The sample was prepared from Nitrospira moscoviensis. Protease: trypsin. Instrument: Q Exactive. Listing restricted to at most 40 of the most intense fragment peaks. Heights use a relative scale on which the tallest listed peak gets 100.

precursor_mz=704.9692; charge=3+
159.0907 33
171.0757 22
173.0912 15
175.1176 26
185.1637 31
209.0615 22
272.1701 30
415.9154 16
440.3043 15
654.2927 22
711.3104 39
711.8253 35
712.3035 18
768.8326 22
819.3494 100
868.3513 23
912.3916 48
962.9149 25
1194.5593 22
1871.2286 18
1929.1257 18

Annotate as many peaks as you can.
imm(W): 159.0907
b2-H2O: 171.0757
y1: 175.1176
y9^2+: 654.2927
y10^2+: 711.3104
y11^2+: 768.8326
y12^2+: 819.3494
y6: 868.3513
y13^2+: 912.3916
y14^2+: 962.9149

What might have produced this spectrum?
1) STTWTDNPWRPFC(+57.02)C(+57.02)ER (prob. 99%)